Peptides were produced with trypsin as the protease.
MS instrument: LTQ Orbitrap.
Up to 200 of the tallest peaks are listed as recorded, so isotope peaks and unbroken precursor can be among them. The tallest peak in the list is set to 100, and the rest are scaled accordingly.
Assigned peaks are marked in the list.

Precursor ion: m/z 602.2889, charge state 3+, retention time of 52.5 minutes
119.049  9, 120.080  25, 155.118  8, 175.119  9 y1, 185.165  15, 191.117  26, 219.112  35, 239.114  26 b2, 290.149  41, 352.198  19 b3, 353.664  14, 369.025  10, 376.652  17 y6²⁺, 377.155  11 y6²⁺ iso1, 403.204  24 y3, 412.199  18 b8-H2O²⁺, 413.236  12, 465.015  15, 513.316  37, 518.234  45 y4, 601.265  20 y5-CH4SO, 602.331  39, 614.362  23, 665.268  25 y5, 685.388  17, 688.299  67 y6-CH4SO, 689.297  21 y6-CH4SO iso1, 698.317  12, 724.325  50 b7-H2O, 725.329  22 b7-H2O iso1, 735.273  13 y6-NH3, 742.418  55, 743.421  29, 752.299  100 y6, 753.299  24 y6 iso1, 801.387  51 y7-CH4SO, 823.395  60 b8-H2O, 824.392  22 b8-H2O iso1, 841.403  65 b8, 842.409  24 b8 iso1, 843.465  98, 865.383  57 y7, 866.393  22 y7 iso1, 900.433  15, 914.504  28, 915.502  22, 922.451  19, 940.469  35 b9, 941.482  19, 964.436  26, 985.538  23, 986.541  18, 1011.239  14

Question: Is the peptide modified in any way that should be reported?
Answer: Yes. Modification entry: oxidation on M12.

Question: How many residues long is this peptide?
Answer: 16 residues long.

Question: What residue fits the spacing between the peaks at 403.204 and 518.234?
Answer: With a residue mass of 115.027, aspartate (D) matches the gap of 115.030.

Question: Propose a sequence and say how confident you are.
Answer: THISDTSVVLSM(+15.99)DNNR
Estimated confidence: secure
Competing matches: none found

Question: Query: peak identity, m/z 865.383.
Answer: m/z 865.383 represents y7, namely the last 7 residues (LSMDNNR), charge 1+.

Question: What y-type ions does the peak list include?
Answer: y1, y3, y4, y5, y6 and y7.

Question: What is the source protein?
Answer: Keratin, type II cytoskeletal 6A (KRT6A, P02538, Homo sapiens), residues 311 to 326 (not unique: other genes encoding it, 1).

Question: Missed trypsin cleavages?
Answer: No missed cleavages.